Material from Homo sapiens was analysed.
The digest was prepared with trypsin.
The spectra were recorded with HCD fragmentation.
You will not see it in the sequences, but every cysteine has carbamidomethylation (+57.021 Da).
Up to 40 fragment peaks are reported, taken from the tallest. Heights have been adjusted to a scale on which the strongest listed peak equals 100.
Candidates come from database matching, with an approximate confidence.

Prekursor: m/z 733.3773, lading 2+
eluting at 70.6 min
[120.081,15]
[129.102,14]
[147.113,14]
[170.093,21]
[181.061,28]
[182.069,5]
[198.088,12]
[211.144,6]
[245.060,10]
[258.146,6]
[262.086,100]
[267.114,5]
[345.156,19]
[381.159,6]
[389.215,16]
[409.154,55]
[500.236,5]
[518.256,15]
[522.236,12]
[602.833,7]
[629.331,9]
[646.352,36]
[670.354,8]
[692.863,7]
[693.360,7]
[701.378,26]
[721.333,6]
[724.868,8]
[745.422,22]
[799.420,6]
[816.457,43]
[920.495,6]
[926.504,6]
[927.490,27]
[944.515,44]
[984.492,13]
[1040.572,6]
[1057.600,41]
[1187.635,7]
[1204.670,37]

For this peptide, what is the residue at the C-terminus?
Lysine, i.e. K.

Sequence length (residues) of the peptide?
The peptide is 12 residues long.

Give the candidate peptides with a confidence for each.
NM[Oxidation]FLQAVKENQK (confidence 99%)

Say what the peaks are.
immonium F = 120.081, y1-H2O = 129.102, y1 = 147.113, b2-CH4SO = 198.088, b2-NH3 = 245.060, y2-NH3 = 258.146, b2 = 262.086, b3-CH4SO = 345.156, a3 = 381.159, y3 = 389.215, b3 = 409.154, y4 = 518.256, b4 = 522.236, y10++ = 602.833, y5-NH3 = 629.331, y5 = 646.352, prec-CH4SO++ = 701.378, b6 = 721.333, prec-NH3++ = 724.868, y6 = 745.422, y7 = 816.457, y8-H2O = 926.504, y8-NH3 = 927.490, y8 = 944.515, y9-NH3 = 1040.572, y9 = 1057.600, y10-NH3 = 1187.635, y10 = 1204.670

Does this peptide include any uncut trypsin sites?
1, namely after K8.